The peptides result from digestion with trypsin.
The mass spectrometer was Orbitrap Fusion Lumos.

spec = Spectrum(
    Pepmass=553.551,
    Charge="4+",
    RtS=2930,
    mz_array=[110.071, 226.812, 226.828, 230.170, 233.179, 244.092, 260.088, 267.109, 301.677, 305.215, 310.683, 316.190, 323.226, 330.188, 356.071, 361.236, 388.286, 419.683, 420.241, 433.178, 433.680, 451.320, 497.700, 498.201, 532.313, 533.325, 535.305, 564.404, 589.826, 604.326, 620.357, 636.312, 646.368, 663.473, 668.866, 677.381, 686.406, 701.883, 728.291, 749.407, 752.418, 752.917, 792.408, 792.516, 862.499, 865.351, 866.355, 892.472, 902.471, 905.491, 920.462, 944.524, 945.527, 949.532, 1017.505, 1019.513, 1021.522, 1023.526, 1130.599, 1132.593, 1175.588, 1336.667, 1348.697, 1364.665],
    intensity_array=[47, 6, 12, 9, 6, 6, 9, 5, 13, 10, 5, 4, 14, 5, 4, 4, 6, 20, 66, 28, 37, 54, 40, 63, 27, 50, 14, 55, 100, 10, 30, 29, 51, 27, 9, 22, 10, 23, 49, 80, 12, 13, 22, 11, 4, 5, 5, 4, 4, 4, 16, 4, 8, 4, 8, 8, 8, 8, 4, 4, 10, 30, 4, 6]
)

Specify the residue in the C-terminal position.
Lysine, K.

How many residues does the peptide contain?
A total of 14 residues.

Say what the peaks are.
260.088 SGD internal, 305.215 cleaved tag, 361.236 y3²⁺, 420.241 b1, 451.320 y1, 532.313 y6²⁺, 533.325 b2, 589.826 y7²⁺, 620.357 b3, 646.368 y8²⁺, 677.381 b4, 701.883 y9-NH3²⁺, 792.408 b5, 892.472 a6, 920.462 b6

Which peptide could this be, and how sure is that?
(+304.21)-DISGDQIDENVNRK(+304.21) [near certain, 99%]